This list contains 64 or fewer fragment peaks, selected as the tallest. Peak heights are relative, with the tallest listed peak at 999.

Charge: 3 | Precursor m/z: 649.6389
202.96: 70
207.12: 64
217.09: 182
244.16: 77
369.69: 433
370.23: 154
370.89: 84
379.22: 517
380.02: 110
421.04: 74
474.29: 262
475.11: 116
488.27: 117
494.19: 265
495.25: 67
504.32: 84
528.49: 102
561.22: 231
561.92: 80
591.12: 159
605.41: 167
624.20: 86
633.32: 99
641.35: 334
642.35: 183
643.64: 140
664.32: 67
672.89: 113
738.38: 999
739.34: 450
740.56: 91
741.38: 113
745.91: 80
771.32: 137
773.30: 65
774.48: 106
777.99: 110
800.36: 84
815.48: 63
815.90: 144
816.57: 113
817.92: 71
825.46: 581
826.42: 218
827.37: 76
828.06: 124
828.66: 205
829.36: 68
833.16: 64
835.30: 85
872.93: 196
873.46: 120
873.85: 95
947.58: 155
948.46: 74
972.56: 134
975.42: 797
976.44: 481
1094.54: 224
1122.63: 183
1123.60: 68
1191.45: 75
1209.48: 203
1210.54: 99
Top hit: SDDSRPLGFFSPFDGFR
Confidence in the match: 0.99
Other possibilities: none
Chemical formula: C89H123N23O27; Theoretical neutral mass: 1945.8959 Da; Precursor mass error: -0.5 ppm; Backbone bonds with an ion: 10 of 16; From protein: Tubulin-folding cofactor B (TFCB, Q67Z52); Taxon: Arabidopsis thaliana; Measured neutral mass: 1945.895 Da; Termini: one end was not made by the enzyme
Fragment assignments: 379.22 y3+; 494.19 y4+; 641.35 y5+; 738.38 y6+; 369.69 y6++; 825.46 y7+; 972.56 y8+; 815.90 y14++; 872.93 y15++; 202.96 b2+; 561.22 b5+; 771.32 b7+; 975.42 b9+; 488.27 b9++; 1122.63 b10+; 561.92 b10++; 1209.48 b11+; 605.41 b11++; 624.20 y5-NH3+; 1191.45 b11-H2O+; 380.02 y3+ isotope; 495.25 y4+ isotope; 642.35 y5+ isotope; 739.34 y6+ isotope; 826.42 y7+ isotope; 976.44 b9+ isotope; 1123.60 b10+ isotope; 1210.54 b11+ isotope

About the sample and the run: The sample under study is from Arabidopsis thaliana. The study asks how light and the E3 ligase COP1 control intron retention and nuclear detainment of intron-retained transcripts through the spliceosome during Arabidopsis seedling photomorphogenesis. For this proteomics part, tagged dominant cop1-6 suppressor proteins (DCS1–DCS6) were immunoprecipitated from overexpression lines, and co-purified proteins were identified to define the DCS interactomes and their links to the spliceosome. Conditions of this sample: genotype: DCS5 overexpression (YFP tag); treatment: immunoprecipitation bait DCS5 (YFP tag). Protein cleavage by trypsin. How were the spectra acquired? On Orbitrap Fusion, using HCD. MS2 resolution: low (0.5 m/z tolerance).